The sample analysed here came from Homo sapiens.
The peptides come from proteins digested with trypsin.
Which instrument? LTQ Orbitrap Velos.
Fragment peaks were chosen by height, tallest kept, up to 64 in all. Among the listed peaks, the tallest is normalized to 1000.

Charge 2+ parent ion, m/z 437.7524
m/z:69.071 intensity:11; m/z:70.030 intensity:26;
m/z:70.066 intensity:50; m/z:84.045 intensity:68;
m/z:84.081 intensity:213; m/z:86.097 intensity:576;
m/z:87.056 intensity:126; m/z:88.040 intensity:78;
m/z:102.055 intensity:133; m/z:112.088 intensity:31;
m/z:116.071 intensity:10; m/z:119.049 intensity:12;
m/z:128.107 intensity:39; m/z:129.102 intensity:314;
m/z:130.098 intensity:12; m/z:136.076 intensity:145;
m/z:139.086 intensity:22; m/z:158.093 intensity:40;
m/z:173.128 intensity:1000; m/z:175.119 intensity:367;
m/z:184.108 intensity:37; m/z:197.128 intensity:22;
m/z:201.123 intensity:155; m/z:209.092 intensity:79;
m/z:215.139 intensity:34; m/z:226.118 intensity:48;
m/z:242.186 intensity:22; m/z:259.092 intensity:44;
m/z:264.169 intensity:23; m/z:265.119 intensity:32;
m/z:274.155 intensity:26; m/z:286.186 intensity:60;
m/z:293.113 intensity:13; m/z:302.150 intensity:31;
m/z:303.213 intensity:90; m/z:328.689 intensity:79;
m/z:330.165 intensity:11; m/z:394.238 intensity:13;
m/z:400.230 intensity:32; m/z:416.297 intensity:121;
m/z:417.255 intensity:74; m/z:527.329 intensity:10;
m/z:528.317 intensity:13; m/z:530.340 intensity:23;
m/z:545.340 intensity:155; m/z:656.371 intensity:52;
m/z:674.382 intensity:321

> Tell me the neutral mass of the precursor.
873.490 Da, the result of (m/z minus 1.00728) times 2.

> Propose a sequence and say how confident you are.
TVEEIKR, 98%

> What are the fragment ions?
* 84.045 = imm. E-H2O
* 84.081 = imm. K-NH3
* 86.097 = imm. L/I
* 102.055 = imm. E
* 112.088 = imm. R-NH3
* 158.093 = y1-NH3
* 173.128 = a2
* 175.119 = y1
* 201.123 = b2
* 242.186 = int(IK)
* 259.092 = int(EE)
* 264.169 = y4-H2O++
* 286.186 = y2-NH3
* 303.213 = y2
* 328.689 = y5-H2O++
* 330.165 = b3
* 416.297 = y3
* 527.329 = y4-H2O
* 528.317 = y4-NH3
* 545.340 = y4
* 656.371 = y5-H2O
* 674.382 = y5

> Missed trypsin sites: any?
1 altogether: after K6.